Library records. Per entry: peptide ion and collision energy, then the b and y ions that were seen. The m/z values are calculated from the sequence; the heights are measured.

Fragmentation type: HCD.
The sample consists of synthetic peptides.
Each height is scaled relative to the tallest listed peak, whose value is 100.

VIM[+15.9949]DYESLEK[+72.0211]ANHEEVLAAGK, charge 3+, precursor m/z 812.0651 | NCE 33
147.113 40 y1
204.134 87 y2
213.160 80 b2
275.171 100 y3
346.208 79 y4
360.195 36 b3
459.293 47 y5
475.222 24 b4
477.256 4 y9²⁺
534.278 7 y10²⁺
558.361 16 y6
569.796 11 y11²⁺
669.854 26 y12²⁺
687.404 17 y7
734.376 24 y13²⁺
790.918 25 y14²⁺
816.446 24 y8
834.434 65 y15²⁺
898.955 54 y16²⁺
953.505 29 y9
980.487 39 y17²⁺
1038.000 46 y18²⁺
1067.548 37 y10
1080.512 20 b18²⁺
1111.518 38 y19²⁺
1138.585 43 y11
1338.701 34 y12
1467.744 30 y13
1580.828 11 y14
1667.860 15 y15
1796.902 6 y16

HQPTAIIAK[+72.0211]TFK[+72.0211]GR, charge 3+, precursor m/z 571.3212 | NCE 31
175.119 10 y1
216.632 1 y3²⁺
232.140 31 y2
232.616 1 b4²⁺
266.125 60 b2
268.135 3 b5²⁺
290.166 5 y4²⁺
324.677 6 b6²⁺
340.690 4 y5²⁺
363.178 2 b3
416.737 1 b8²⁺
432.257 27 y3
440.748 8 y6²⁺
464.225 3 b4
476.267 4 y7²⁺
516.795 1 b9²⁺
532.809 1 y8²⁺
535.262 44 b5
567.319 1 b10²⁺
579.325 53 y4
589.351 1 y9²⁺
648.346 87 b6
680.373 100 y5
740.912 1 b12²⁺
761.430 23 b7
832.468 21 b8
880.489 44 y6
951.526 56 y7
1032.584 4 b9
1064.610 10 y8
1133.631 1 b10
1177.694 1 y9
1248.731 1 y10
1280.700 1 b11
1349.779 1 y11

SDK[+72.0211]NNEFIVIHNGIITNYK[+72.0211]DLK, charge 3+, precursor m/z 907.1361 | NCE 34
147.113 33 y1
203.066 19 b2
260.197 47 y2
375.224 27 y3
403.182 100 b3
454.193 9 b7²⁺
575.340 42 y4
631.268 13 b5
738.403 15 y5
744.396 64 y12²⁺
760.311 13 b6
800.938 29 y13²⁺
850.473 33 y14²⁺
852.446 33 y6
953.494 70 y7
980.549 13 y16²⁺
1066.578 76 y8
1159.113 14 y19²⁺
1179.662 11 y9
1236.683 67 y10
1350.726 61 y11
1487.785 68 y12
1600.869 24 y13
1699.938 20 y14

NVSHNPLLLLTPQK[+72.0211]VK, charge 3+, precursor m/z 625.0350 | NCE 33
147.113 5 y1
214.119 6 b2
246.181 2 y2
276.630 3 b5²⁺
325.156 5 b6²⁺
336.208 24 y5²⁺
381.698 10 b7²⁺
386.732 6 y6²⁺
438.210 5 b4
438.240 12 b8²⁺
443.274 1 y7²⁺
446.297 18 y3
494.782 6 b9²⁺
552.253 41 b5
574.356 8 y4
601.848 2 b11²⁺
649.305 8 b6
671.409 100 y5
762.389 37 b7
772.456 54 y6
875.473 55 b8
885.540 30 y7
988.557 32 b9
998.624 16 y8
1101.641 3 b10
1111.708 8 y9
1202.689 1 b11
1321.845 1 y11